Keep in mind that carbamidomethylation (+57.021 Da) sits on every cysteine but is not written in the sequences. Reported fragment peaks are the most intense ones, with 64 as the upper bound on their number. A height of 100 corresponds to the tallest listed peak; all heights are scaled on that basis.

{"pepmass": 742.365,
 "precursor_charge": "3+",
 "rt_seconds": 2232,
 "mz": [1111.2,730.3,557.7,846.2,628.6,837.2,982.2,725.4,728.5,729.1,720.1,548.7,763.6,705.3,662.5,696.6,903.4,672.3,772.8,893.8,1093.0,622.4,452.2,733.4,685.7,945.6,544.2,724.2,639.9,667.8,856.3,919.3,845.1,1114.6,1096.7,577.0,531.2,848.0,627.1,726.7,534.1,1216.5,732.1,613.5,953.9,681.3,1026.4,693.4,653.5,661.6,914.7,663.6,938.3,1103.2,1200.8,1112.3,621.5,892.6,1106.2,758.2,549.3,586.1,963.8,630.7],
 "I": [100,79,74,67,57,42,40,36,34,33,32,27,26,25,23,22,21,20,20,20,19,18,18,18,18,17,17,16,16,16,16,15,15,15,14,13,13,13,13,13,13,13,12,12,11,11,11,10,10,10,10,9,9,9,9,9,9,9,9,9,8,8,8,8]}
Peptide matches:
* VSYAIFSDVEPNPTTDTVNR (very likely)
Modified residues: none
Molecular formula: C97H149N25O35
Bond coverage: 9 of 19
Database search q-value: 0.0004
Organism: Trichococcus patagoniensis
Neutral mass: 2224.073 Da
Stretches of unproven order: V1-Y3, A4-I5, D8-V9, P11-N12, P13-T14, T15-T17, V18-R20
Fragment ions: 452.2: y8++; 534.1: b5+; 557.7: y10++; 622.4: y11++; 661.6: b12++; 681.3: b6+; 705.3: y6+; 729.1: y13++; 772.8: y14++; 846.2: y15++; 903.4: y8+; 919.3: b17++; 938.3: y17++; 982.2: b9+; 1111.2: b10+; 1112.3: b10+ M+1

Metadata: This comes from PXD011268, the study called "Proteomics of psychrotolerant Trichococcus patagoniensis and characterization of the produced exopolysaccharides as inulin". Sample organism: Trichococcus patagoniensis. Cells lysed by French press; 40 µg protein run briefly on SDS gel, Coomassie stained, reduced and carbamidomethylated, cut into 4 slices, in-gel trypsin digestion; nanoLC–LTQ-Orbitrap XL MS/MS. Sample details: strain: DSM 18806T; material: cells; treatment: growth at 0 °C; extract: French press lysate, in-gel tryptic digest; fraction: gel slice b. Proteins were proteolysed with trypsin. Peptide fragmentation: CID. Fragment tolerance: 0.5 m/z.